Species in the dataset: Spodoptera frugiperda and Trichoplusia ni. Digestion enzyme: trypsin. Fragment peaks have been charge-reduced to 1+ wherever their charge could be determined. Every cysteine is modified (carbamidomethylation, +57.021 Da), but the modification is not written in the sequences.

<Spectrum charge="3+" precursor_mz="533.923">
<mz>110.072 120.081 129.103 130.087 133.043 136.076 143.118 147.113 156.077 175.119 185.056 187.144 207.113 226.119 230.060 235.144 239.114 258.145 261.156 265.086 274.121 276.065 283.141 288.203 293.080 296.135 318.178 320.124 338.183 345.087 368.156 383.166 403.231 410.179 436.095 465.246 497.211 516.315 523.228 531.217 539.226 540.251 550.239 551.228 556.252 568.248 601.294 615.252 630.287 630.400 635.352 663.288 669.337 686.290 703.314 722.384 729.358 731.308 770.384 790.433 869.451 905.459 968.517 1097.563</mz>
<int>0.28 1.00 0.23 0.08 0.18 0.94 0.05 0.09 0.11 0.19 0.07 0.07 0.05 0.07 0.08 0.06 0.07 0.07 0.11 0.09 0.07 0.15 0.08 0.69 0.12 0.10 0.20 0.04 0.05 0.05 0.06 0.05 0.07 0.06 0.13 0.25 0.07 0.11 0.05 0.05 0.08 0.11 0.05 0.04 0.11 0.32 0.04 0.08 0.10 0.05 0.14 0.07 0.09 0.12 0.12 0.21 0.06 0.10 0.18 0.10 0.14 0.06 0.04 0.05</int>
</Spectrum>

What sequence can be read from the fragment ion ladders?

The precursor appears at m/z 533.923 with charge 3+; its neutral mass is 1598.747 Da.

y ladder as read from the C-terminus, with water plus a proton (19.018) as the base:
y1 147.113: +128.095 = K
y2 261.156: +114.043 = N
y3 318.178: +57.022 = G
y4 465.246: +147.068 = F
y6 635.352: +170.106 = a gap consistent with A + V, or G + L/I
y7 722.384: +87.032 = S
y8 869.451: +147.067 = F
Whole peptide (MH+) minus the last y ion: 730.30 = an open gap

Start at 1.007 (a proton) and follow the b series from the N-terminus:
b? 296.135: +295.128 = an open gap
b? 383.166: +87.031 = S
b? 497.211: +114.045 = N
b? 568.248: +71.037 = A
b? 731.308: +163.060 = Y

These singly charged ions give only part of the sequence: <gap 295.128>SNAYFS<gap 170.106>FGNK.

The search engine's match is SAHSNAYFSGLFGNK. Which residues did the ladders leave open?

- SAH: calculated 295.128, observed 295.128
- GL: calculated 170.106, observed 170.106
The peptide's calculated mass is 1598.748 Da.

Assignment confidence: 0.99
Identified fragments:
110.07,immonium H
120.08,immonium F
129.10,y1-18
130.09,y1-17
136.08,immonium Y
147.11,y1
258.15,int(SGL)
261.16,y2
296.14,b3
318.18,y3
383.17,b4
410.18,int(AHSN)
465.25,y4
497.21,b5
540.25,a6
550.24,b6-18
568.25,b6
635.35,y6
703.31,a7
722.38,y7
731.31,b7
869.45,y8